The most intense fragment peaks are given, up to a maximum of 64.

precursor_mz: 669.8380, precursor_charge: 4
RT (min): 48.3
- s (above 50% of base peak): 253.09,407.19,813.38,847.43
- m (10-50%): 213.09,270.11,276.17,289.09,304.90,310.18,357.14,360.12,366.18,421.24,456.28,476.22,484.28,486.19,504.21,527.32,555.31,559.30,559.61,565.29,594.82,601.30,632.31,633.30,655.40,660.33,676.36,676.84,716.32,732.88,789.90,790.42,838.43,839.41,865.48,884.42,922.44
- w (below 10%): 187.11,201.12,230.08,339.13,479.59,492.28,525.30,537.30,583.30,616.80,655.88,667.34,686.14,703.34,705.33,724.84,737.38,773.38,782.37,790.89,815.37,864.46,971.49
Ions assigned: 310.18: y2 +KY; 601.30: y5 +GSF; 716.32: y6 +D; 813.38: y7 +P; 407.19: y7++; 884.42: y8 +A; 253.09: b2 +DH; 366.18: b3 +I; 922.44: b8; 676.36: b12++; 847.43: b15++ +IND; 565.29: b15+++; 705.33: b6-H2O; 667.34: b12-H2O++; 838.43: b15-H2O++; 201.12: internal SL; 213.09: internal PD; 230.08: internal ND; 270.11: internal PDG; 276.17: internal FK; 357.14: internal PDGS; 504.21: internal PDGSF; 632.31: internal PDGSFK
Proposed sequence: DHINKDAQTKSLINDVAPDGSFKY [confident]
Modified residues: none
Formula: C117H182N32O40
Calculated mass: 2675.3191 Da
Mass error: +1.4 ppm
Explained intensity: 56%
Cleavages seen: 10 of 23
Source protein: Uncharacterized protein (HERILL_LOCUS5475, A0A7R8YSD0)
Residues: 17-40
Measured neutral mass: 2675.323 Da

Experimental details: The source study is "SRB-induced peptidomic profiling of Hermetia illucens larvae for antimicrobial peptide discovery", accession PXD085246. The origin of the sample is Hermetia illucens. The study looks for antimicrobial peptides that black soldier fly larvae make when challenged with the sulfate-reducing bacterium Desulfovibrio vulgaris. Fifth-instar larvae injected with D. vulgaris were compared with untreated control larvae by peptidomics, and upregulated peptides were screened as antimicrobial candidates. Recorded for this sample: material: whole larvae; time: fifth-instar larvae, 24 h after challenge; treatment: untreated control; extract: 8 M urea lysate, ultrafiltration filtrate (peptides). Which protease was used? None; the peptides were measured undigested. Acquisition: HCD on Q Exactive HF-X.